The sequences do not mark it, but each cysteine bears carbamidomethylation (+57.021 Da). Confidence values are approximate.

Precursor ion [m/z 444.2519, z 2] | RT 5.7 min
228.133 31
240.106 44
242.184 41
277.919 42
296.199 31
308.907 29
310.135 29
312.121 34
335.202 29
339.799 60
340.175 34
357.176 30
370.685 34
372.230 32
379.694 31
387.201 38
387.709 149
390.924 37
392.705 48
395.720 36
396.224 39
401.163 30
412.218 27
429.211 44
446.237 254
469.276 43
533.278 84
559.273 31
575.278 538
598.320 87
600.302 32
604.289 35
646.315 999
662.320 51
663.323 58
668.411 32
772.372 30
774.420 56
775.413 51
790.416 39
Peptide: LKAEAEAR
Match probability: 99%
Elemental formula: C37H66N12O13 | Theoretical neutral mass: 886.4872 Da | Error: +2.3 ppm | Intensity explained: 61% | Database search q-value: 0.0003 | Source protein: Translation initiation factor IF-2 (infB, Q57AA0) | Residues: 209-216 | Organism: Brucella abortus | Measured neutral mass: 886.489 Da
Annotation: 446.24 [y4], 575.28 [y5], 646.32 [y6], 387.71 [y7²⁺], 242.18 [b2], 429.21 [y4-NH3], 296.20 [b3-NH3]

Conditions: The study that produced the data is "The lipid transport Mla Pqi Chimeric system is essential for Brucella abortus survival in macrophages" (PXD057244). Biological source: Brucella abortus. Sample conditions: material: cell lysate; extract: Strep-tag affinity pull-down of MpcA (MagStrep XT beads). Proteins were digested with trypsin. The instrument was timsTOF Pro.